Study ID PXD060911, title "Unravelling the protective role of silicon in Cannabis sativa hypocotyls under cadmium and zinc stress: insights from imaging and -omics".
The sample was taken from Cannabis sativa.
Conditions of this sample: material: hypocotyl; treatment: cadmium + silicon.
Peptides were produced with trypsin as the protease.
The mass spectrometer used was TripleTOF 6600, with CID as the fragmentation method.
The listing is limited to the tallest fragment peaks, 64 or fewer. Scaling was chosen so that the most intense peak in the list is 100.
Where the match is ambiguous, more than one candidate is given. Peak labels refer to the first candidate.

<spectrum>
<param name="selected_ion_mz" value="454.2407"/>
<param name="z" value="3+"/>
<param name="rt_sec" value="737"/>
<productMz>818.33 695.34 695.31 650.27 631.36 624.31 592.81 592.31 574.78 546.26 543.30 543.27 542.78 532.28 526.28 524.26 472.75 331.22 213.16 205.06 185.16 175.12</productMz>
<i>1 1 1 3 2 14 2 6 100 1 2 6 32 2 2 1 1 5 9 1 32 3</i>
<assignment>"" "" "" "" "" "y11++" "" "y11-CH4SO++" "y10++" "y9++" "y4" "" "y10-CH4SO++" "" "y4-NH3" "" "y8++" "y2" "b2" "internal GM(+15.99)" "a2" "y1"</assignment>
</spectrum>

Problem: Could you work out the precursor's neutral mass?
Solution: Mass (neutral) 1359.700 Da, computed as (m/z − 1.00728) × 3.

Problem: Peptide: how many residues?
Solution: Its length is 12 residues.

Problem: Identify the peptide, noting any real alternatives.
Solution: LVGM(+15.99)AQTTPDRR
Estimated probability: 0.99
Alternative assignments: none

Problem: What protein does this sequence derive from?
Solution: Non-specific lipid-transfer protein (G4B88_025925, A0A7J6HF70), residues 60 to 71; the same sequence is also encoded elsewhere (other genes: 2).